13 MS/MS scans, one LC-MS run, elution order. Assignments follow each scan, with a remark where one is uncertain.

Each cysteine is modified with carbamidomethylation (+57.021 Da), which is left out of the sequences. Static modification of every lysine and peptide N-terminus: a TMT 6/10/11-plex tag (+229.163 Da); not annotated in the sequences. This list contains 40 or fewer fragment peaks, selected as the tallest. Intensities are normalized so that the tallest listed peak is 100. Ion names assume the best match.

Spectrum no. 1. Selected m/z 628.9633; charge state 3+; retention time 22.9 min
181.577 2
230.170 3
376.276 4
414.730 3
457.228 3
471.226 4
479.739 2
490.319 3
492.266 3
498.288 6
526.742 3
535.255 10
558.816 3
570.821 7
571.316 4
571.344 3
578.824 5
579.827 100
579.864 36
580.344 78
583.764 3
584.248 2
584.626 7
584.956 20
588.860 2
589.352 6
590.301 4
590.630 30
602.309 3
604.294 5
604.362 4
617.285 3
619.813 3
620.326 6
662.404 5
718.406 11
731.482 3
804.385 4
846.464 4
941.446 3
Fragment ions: 376.276 [y1 +K], 490.319 [y2 +N], 604.362 [y3 +N], 718.406 [y4 +N], 846.464 [y5 +Q], 492.266 [y6^2+ +H], 584.248 [b7^2+], 804.385 [b5-H3PO4], 941.446 [b6-H3PO4], 471.226 [b6-H3PO4^2+], 535.255 [b7-H3PO4^2+], 230.170 [tag ion]
Rank 1: NYS(ph)NNHQNNNK
Est. probability: 0.90
PTMs: phosphorylation on S3
Monoisotopic mass: 1883.8681 Da

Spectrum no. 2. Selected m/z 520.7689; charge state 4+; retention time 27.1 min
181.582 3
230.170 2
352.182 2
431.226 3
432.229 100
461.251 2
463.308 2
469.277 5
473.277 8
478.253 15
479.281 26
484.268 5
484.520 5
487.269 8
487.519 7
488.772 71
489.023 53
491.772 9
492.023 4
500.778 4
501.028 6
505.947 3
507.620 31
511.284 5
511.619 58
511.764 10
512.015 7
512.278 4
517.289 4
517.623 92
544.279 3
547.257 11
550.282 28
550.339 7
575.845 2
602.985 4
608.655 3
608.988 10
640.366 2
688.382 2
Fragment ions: 463.308 [y2 +SK], 550.339 [y3 +S], 550.282 [y10^3+], 432.229 [b2 +SD], 547.257 [b3 +D], 352.182 [b4^2+ +R], 575.845 [y7-H3PO4^2+], 640.366 [y8-H3PO4^2+], 230.170 [tag ion]
Rank 1: SDDRESKSS(ph)SSK
Est. probability: 0.50
Other candidates: SDDRESKS(ph)SSSK (confidence 0.35); SDDRES(ph)KSSSSK (confidence 0.10)
The site of the modification is ambiguous.

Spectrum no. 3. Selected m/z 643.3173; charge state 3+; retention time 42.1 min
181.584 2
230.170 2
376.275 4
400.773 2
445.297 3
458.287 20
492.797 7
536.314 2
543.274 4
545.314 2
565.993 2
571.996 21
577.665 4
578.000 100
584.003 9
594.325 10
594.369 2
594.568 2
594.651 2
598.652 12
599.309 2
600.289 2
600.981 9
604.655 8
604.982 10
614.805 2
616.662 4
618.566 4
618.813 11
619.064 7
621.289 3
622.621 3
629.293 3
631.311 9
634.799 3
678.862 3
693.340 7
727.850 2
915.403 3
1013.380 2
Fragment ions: 376.275 [y1 +K], 543.274 [y2 +S(ph)], 1013.380 [y6], 400.773 [b3^2+ +KNV], 458.287 [b4^2+ +D], 693.340 [b8^2+], 445.297 [y2-H3PO4], 915.403 [y6-H3PO4], 492.797 [b5-H3PO4^2+], 536.314 [b6-H3PO4^2+], 727.850 [b9-H3PO4^2+], 230.170 [tag ion]
Rank 1: KNVDS(ph)STDS(ph)K
Est. probability: 0.90
Other candidates: KNVDSS(ph)TDS(ph)K (confidence 0.05)
The site of the modification is ambiguous.
PTMs: phosphorylation on S5 and phosphorylation on S9
Monoisotopic mass: 1926.9309 Da

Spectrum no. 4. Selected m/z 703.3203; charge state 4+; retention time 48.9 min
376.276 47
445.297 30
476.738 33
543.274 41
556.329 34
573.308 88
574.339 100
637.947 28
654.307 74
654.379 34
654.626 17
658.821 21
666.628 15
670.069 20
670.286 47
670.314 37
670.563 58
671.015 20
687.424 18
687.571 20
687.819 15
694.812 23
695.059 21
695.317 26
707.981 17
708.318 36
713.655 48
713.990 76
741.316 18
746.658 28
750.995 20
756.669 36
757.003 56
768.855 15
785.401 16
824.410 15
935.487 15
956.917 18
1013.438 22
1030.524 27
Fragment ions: 376.276 [y1 +K], 543.274 [y2 +S(ph)], 785.401 [y4 +IE], 746.658 [y16^3+], 573.308 [b3 +DID], 824.410 [b5 +NH], 476.738 [b6^2+ +Q], 695.317 [b10^2+], 768.855 [b11^2+ +F], 637.947 [b14^3+ +NM(ox)N], 1013.438 [b15^2+ +N], 713.655 [b16^3+ +I], 756.669 [b17^3+ +E], 445.297 [y2-H3PO4], 574.339 [y3-H3PO4], 654.307 [y3-H2O], 687.424 [y4-H3PO4], 713.990 [b16^3+ M+1], 757.003 [b17^3+ M+1]
Rank 1: DIDNHQGNEHFNM(ox)NNIES(ph)K
Est. probability: 0.99
PTMs: oxidation on M13 and phosphorylation on S18
Monoisotopic mass: 2809.2533 Da

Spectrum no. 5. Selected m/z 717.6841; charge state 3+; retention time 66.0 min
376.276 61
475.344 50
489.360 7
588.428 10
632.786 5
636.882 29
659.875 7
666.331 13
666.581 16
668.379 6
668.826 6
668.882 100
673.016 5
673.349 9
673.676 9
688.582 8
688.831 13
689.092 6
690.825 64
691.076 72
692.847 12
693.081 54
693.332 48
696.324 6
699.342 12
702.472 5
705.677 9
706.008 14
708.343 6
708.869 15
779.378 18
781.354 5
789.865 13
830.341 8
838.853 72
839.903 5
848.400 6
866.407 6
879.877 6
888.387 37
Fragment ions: 376.276 [y1 +K], 475.344 [y2 +V], 588.428 [y3 +L], 702.472 [y4 +N], 708.343 [b4], 779.378 [b5 +A], 866.407 [b6 +S], 848.400 [b6-H2O]
Rank 1: DEYAASTNNS(ph)SNLVK
Est. probability: 0.45
Other candidates: DEYAASTNNSS(ph)NLVK (confidence 0.40); DEYAAST(ph)NNSSNLVK (confidence 0.10); DEYAAS(ph)TNNSSNLVK (confidence 0.05)
The site of the modification is ambiguous.

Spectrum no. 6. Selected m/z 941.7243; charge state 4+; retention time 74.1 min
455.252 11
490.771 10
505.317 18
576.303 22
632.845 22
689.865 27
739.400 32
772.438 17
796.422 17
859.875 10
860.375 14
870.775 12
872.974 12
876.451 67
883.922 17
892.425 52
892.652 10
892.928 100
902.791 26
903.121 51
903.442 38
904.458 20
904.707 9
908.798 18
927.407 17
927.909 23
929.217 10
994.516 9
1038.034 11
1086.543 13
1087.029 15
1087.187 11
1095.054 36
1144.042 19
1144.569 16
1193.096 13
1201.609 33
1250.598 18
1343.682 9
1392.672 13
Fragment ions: 505.317 [y2 +EK], 1087.029 [y15^2+], 1144.042 [y16^2+ +N], 1250.598 [y18^2+ +NV], 1392.672 [y21^2+ +GNI], 772.438 [b5], 455.252 [b6^2+ +H], 490.771 [b7^2+ +A], 576.303 [b9^2+ +GN], 632.845 [b10^2+ +I], 689.865 [b11^2+ +N], 739.400 [b12^2+ +V], 796.422 [b13^2+ +N], 904.458 [b15^2+ +SE], 1087.187 [b26^3+], 872.974 [y12-H3PO4^2+], 994.516 [y14-H3PO4^2+], 1038.034 [y15-H3PO4^2+], 1095.054 [y16-H3PO4^2+], 1201.609 [y18-H3PO4^2+], 1343.682 [y21-H3PO4^2+]
Rank 1: DVITNHAGNINVNSENGS(ph)NVEIKEGDEK
Est. probability: 0.90
PTMs: phosphorylation on S18
Monoisotopic mass: 3762.8670 Da

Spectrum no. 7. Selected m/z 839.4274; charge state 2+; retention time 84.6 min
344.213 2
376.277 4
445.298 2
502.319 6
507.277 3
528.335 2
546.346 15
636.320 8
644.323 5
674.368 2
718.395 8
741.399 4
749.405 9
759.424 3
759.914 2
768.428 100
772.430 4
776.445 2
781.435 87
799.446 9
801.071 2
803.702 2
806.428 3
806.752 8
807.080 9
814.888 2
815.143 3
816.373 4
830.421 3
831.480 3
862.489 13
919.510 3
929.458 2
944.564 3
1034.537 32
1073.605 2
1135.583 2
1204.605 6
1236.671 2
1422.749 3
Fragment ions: 376.277 [y1 +K], 644.323 [y3 +TS(ph)], 816.373 [y5 +GD], 929.458 [y6 +I], 344.213 [b1 +N], 507.277 [b2 +Y], 636.320 [b3 +E], 749.405 [b4 +L], 862.489 [b5 +I], 919.510 [b6 +G], 1034.537 [b7 +D], 1135.583 [b8 +T], 445.298 [y2-H3PO4], 546.346 [y3-H3PO4], 718.395 [y5-H3PO4], 831.480 [y6-H3PO4], 944.564 [y7-H3PO4], 1073.605 [y8-H3PO4], 1236.671 [y9-H3PO4], 1204.605 [b9-H3PO4], 830.421 [p-H2O^2+]
Rank 1: NYELIGDTS(ph)K
Est. probability: 0.99
PTMs: phosphorylation on S9
Monoisotopic mass: 1676.8428 Da

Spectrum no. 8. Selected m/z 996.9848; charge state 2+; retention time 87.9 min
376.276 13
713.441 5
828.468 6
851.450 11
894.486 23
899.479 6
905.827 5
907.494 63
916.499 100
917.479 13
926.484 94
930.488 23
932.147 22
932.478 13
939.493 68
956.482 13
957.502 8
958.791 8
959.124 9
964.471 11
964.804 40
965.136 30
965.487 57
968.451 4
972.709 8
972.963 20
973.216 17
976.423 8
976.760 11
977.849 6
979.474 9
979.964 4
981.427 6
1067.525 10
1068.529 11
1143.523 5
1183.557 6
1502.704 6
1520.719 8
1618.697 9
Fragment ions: 376.276 [y1 +K], 851.450 [y5], 1067.525 [y7 +TD], 713.441 [b5-H3PO4], 828.468 [b6-H3PO4], 1068.529 [y7 M+1]
Rank 1: LSLTS(ph)DTDVNM(ox)DK
Est. probability: 0.45
Other candidates: LSLT(ph)SDTDVNM(ox)DK (confidence 0.25); LS(ph)LTSDTDVNM(ox)DK (confidence 0.20)
The site of the modification is ambiguous.

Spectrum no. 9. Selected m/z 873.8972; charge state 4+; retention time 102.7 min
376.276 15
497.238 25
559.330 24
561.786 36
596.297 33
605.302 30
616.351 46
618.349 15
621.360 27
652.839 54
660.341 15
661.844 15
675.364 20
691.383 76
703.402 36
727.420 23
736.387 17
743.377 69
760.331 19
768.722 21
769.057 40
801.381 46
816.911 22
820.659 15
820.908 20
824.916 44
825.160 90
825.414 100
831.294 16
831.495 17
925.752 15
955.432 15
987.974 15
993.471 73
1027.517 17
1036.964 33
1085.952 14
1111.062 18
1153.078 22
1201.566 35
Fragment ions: 376.276 [y1 +K], 621.360 [y3 +MN], 736.387 [y4 +D], 993.471 [y6 +PC], 497.238 [y6^2+], 1085.952 [y14^2+], 559.330 [b3 +LSE], 727.420 [b5 +PA], 561.786 [b8^2+ +HEE], 605.302 [b9^2+ +S], 661.844 [b10^2+ +I], 743.377 [b11^2+ +Y], 816.911 [b12^2+ +F], 955.432 [y13-H3PO4^2+], 1036.964 [y14-H3PO4^2+], 596.297 [b9-H2O^2+], 652.839 [b10-H2O^2+], 1111.062 [b17-H3PO4^2+], 1201.566 [b18-H3PO4^2+]
Rank 1: LSEPAHEESIYFTYRS(ph)VT(ph)PCDMNK
Est. probability: 0.75
Other candidates: LSEPAHEESIYFT(ph)YRSVT(ph)PCDMNK (confidence 0.20)
The site of the modification is ambiguous.

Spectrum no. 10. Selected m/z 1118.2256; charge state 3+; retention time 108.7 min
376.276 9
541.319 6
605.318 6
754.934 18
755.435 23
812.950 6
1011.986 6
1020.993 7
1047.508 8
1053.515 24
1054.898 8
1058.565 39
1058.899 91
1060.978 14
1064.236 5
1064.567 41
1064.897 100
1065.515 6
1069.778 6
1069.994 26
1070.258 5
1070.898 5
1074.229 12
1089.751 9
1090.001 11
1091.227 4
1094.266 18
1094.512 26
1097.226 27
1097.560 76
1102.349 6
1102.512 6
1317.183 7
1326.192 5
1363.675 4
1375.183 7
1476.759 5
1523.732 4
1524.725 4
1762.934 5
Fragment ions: 376.276 [y1 +K], 1064.567 [y7], 754.934 [y9^2+ +SK], 605.318 [b3 +M(ox)ID], 541.319 [b3-CH4SO], 1102.512 [b8-H3PO4], 755.435 [y9^2+ M+1]
Rank 1: M(ox)IDAVEES(ph)IEISSDSKEETESIK
Est. probability: 0.30
Other candidates: M(ox)IDAVEESIEIS(ph)SDSKEETESIK (confidence 0.15); M(ox)IDAVEESIEISS(ph)DSKEETESIK (confidence 0.15); another sequence or form (confidence 0.40)
The site of the modification is ambiguous.

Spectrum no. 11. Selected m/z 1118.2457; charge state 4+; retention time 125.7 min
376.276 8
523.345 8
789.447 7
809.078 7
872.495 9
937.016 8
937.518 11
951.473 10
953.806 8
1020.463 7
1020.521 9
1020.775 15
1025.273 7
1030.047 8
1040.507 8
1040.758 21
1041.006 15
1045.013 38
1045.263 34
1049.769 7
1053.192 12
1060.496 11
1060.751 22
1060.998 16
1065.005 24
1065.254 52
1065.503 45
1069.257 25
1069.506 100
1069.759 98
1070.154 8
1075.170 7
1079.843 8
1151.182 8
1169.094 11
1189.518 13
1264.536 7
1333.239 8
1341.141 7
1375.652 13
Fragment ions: 376.276 [y1 +K], 523.345 [y2 +F], 1020.463 [y6], 1264.536 [y8 +DE], 872.495 [b11^2+], 937.016 [b12^2+ +E], 1030.047 [b14^2+ +GE], 1169.094 [b16^2+ +YD], 1341.141 [b19^2+ +NDD], 1375.652 [b20-H3PO4^2+], 937.518 [b12^2+ M+1]
Rank 1: NSSHLYNEIVKEGEYDNDDS(ph)PNFDEDSS(ph)QFK
Est. probability: 0.50
Other candidates: NSSHLYNEIVKEGEYDNDDS(ph)PNFDEDS(ph)SQFK (confidence 0.35)
The site of the modification is ambiguous.

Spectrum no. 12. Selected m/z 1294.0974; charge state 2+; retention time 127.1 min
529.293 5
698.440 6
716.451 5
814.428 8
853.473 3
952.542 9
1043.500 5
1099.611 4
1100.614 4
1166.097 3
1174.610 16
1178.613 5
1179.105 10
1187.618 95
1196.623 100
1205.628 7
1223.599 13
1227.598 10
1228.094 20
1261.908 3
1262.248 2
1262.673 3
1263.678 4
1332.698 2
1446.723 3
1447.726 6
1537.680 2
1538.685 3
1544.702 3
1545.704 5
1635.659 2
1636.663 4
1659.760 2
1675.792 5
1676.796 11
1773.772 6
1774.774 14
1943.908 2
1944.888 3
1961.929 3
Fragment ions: 814.428 [y5], 1043.500 [y7 +ND], 1635.659 [y11], 529.293 [b3 +NNA], 853.473 [b6 +PNL], 952.542 [b7 +V], 1099.611 [b8 +F], 1262.673 [b9 +Y], 1544.702 [b11 +S(ph)D], 1773.772 [b13 +ND], 716.451 [y5-H3PO4], 1537.680 [y11-H3PO4], 1446.723 [b11-H3PO4], 1675.792 [b13-H3PO4], 1100.614 [b8 M+1], 1263.678 [b9 M+1], 1538.685 [y11-H3PO4 M+1], 1545.704 [b11 M+1], 1636.663 [y11 M+1]
Rank 1: NNAPNLVFYS(ph)DNDGLTS(ph)K
Est. probability: 0.65
Other candidates: NNAPNLVFYS(ph)DNDGLT(ph)SK (confidence 0.25)
The site of the modification is ambiguous.

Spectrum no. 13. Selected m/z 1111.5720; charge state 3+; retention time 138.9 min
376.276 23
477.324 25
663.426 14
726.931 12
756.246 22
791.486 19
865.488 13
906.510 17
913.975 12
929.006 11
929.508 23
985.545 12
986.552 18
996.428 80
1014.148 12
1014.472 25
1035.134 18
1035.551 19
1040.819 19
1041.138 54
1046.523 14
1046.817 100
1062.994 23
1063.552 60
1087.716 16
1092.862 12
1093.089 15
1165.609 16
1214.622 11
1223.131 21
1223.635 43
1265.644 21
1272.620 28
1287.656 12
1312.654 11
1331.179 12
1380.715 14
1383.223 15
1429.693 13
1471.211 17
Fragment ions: 376.276 [y1 +K], 477.324 [y2 +T], 663.426 [y4 +SV], 791.486 [y5 +Q], 906.510 [y6 +D], 1035.551 [y7 +E], 1265.644 [y9 +TE], 929.006 [b12-H3PO4^2+], 985.545 [b13-H3PO4^2+], 929.508 [b12-H3PO4^2+ M+1]
Rank 1: ELPVKEES(ph)VFEELTEEDQSVTK
Est. probability: 0.90
PTMs: phosphorylation on S8
Monoisotopic mass: 3331.6933 Da

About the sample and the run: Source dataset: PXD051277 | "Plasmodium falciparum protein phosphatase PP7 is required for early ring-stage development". Sample: Plasmodium falciparum 3D7. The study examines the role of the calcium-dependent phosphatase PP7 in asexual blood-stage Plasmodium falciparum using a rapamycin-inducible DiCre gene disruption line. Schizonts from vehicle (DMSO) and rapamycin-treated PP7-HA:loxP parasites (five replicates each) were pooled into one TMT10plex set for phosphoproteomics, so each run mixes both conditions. Sample conditions: strain: 3D7 DiCre PP7-HA:loxP; material: schizonts (saponin-lysed parasite pellet); medium: RPMI 1640 with Albumax II in human erythrocytes; extract: SMOAC phosphopeptide enrichment, basic reversed-phase fractionation; tmt channels: vehicle (DMSO) vs rapamycin-induced PP7 disruption, 5 each; fraction: fraction 4. For digestion, trypsin was used. Acquisition details: instrument Orbitrap Eclipse, fragmentation CID.